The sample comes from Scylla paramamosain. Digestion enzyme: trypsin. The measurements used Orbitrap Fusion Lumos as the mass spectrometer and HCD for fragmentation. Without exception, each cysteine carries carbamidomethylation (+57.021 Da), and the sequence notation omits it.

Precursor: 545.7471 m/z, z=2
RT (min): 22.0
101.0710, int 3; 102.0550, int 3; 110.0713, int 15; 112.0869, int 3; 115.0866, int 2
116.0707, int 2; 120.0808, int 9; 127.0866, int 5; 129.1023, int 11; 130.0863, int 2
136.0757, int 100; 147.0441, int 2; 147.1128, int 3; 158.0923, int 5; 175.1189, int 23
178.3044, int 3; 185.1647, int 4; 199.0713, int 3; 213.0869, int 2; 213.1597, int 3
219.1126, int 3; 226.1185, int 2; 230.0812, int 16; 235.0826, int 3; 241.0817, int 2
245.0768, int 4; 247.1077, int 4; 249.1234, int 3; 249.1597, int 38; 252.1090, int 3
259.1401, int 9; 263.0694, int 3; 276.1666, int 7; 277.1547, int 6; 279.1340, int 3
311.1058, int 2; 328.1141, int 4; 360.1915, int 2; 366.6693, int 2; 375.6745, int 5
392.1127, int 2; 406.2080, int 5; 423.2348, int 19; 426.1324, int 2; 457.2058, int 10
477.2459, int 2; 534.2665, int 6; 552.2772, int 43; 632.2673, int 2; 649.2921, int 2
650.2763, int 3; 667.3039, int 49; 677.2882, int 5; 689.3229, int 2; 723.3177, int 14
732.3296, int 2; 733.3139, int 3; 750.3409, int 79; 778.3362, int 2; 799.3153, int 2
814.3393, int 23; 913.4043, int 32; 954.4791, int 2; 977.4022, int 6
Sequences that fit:
* LYM[Oxidation]DEFTR	very strong
Calculated mass: 1089.4801 Da
Backbone bonds with an ion: 7 of 7
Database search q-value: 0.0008
Residues whose order the peaks leave open: none
What each peak is: immonium E (102.0550), immonium R-NH3 (112.0869), immonium F (120.0808), immonium Y (136.0757), y(1)-NH3 (158.0923), y(1) (175.1189), DE internal (245.0768), FT internal (249.1234), a(2) (249.1597), M[Oxidation]D internal (263.0694), y(2) (276.1666), b(2) (277.1547), YM[Oxidation] internal (311.1058), b(3)-CH4SO (360.1915), M[Oxidation]DE internal (392.1127), y(3)-NH3 (406.2080), y(3) (423.2348), YM[Oxidation]D internal (426.1324), y(4)-H2O (534.2665), y(4) (552.2772), y(5)-H2O (649.2921), y(5)-NH3 (650.2763), y(5) (667.3039), y(6)-CH4SO (750.3409), y(6) (814.3393), y(7)-CH4SO (913.4043), y(7) (977.4022)